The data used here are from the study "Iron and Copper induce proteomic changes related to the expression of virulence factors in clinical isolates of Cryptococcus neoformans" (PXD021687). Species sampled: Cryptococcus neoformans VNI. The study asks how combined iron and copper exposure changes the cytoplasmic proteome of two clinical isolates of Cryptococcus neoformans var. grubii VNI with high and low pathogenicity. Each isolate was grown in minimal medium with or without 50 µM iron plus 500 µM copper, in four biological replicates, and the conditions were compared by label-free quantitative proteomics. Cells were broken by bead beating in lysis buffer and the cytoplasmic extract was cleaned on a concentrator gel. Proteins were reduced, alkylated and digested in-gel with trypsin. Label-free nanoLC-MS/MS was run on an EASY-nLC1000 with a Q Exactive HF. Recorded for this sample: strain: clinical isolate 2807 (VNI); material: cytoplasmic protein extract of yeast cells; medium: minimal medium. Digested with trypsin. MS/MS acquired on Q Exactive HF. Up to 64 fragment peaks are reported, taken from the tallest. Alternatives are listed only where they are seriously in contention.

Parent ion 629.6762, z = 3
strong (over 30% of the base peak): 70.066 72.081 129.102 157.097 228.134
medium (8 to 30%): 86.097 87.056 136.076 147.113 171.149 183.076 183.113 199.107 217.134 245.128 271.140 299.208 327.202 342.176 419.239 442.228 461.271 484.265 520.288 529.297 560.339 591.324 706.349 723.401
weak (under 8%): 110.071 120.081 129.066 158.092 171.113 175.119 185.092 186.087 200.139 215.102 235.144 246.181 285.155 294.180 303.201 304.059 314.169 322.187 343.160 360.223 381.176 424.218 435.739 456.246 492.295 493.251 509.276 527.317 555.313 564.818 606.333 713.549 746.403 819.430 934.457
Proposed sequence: GVNAVAHLASPFYVTNVK
Estimated confidence: secure, 99%
Lower-ranked matches: none found
Mods: none; Precursor error: +0.9 ppm; Explained intensity: 62%; Backbone bonds with an ion: 11 of 17; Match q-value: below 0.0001; Protein match: D-lactaldehyde dehydrogenase (CNAG_02182, J9VN11); Location: 77-94; Protein's organism: Cryptococcus neoformans; Precursor neutral mass: 1886.007 Da; Stretches of unproven order: G1-V2, V5-S10
Annotation: y1 = 147.113 | y2 = 246.181 | y3 = 360.223 | y4 = 461.271 | y5 = 560.339 | y6 = 723.401 | y7²⁺ = 435.739 | y8²⁺ = 484.265 | b2 = 157.097 | b3 = 271.140 | b4 = 342.176 | b11²⁺ = 509.276 | b5-NH3 = 424.218 | a2 = 129.102 | internal NA-CO = 158.092 | internal AV = 171.113 | internal SP = 185.092 | internal NA = 186.087 | internal PF-CO = 217.134 | internal PF = 245.128 | internal VNA = 285.155 | internal AHL = 322.187 | imm(P) = 70.066 | imm(V) = 72.081 | imm(L/I) = 86.097 | imm(N) = 87.056 | imm(H) = 110.071 | imm(F) = 120.081 | imm(Y) = 136.076